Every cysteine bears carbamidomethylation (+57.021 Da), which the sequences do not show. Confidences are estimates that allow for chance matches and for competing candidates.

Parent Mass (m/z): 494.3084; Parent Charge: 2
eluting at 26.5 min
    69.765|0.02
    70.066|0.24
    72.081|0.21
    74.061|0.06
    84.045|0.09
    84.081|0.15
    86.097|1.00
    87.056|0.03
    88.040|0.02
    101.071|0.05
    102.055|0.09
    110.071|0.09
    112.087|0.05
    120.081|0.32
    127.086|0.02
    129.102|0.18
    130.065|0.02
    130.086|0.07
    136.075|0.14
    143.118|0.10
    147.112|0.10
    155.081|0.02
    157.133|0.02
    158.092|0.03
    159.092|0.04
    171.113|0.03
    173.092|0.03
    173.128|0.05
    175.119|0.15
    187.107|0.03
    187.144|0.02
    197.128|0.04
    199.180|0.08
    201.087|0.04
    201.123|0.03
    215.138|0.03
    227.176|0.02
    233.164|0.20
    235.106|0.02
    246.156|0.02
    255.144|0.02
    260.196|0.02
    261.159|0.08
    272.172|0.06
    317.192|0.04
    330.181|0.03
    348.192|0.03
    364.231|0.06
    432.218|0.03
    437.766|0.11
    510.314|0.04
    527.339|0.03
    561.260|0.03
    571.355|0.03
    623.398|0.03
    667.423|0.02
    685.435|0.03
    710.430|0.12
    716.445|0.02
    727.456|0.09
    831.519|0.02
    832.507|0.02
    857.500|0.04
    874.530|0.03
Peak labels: {"imm P": 70.066, "imm V": 72.081, "imm L/I": 86.097, "imm R-NH3": 112.087, "imm F": 120.081, "y1-NH3": 158.092, "internal-SI-CO": 173.128, "y1": 175.119, "internal-SI": 201.123, "a2": 233.164, "internal-FS": 235.106, "y2-NH3": 255.144, "b2": 261.159, "y2": 272.172, "b3-H2O": 330.181, "b3": 348.192, "y6^2+": 364.231, "y7^2+": 437.766, "y4-NH3": 510.314, "y4": 527.339, "y5-NH3": 623.398, "y6-NH3": 710.430, "b6": 716.445, "y6": 727.456, "y7-NH3": 857.500, "y7": 874.530}
Hits:
* LFSIVRPR (99%)
Mods: none; Chemical formula: C46H78N14O10; Calculated monoisotopic mass: 986.6025 Da; Mass error: -0.3 ppm; Matched intensity: 62%; Backbone bonds with an ion: 6 of 7; From protein: 5'-3' exoribonuclease 2 (XRN2, Q9H0D6); Protein's organism: Homo sapiens; Neutral mass: 986.602 Da; Stretches of unproven order: V5-R6

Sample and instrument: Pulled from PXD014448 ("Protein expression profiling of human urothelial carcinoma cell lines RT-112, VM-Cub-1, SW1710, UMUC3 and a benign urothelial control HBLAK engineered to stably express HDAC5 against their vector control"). Organism(s): Homo sapiens. Sample details: strain: UM-UC-3; material: cultured cells; genotype: HDAC5 overexpression (lentiviral); health: urothelial carcinoma; medium: DMEM GlutaMAX with 10% fetal calf serum. Protease used: trypsin. Note that the data were acquired on Q Exactive with HCD fragmentation.